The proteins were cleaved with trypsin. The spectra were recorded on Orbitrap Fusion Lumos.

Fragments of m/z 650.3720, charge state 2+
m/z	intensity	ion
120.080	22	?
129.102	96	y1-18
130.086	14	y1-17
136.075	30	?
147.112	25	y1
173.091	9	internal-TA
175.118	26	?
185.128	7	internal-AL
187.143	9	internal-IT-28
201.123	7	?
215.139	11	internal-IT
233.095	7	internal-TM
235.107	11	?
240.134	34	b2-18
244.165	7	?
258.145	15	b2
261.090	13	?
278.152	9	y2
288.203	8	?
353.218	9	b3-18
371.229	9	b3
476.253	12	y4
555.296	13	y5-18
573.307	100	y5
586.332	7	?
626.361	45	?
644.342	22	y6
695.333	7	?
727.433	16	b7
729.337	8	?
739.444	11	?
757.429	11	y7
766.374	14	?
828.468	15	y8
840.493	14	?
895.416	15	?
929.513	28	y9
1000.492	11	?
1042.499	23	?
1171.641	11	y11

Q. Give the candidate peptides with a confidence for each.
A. KEITALAPPTMK [99%]

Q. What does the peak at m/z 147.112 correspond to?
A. The peak at m/z 147.112 comes from y1, that is, the last residue (K), charge 1+.

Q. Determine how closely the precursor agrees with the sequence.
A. Against the calculated m/z of 650.3707, the error is +2.0 ppm.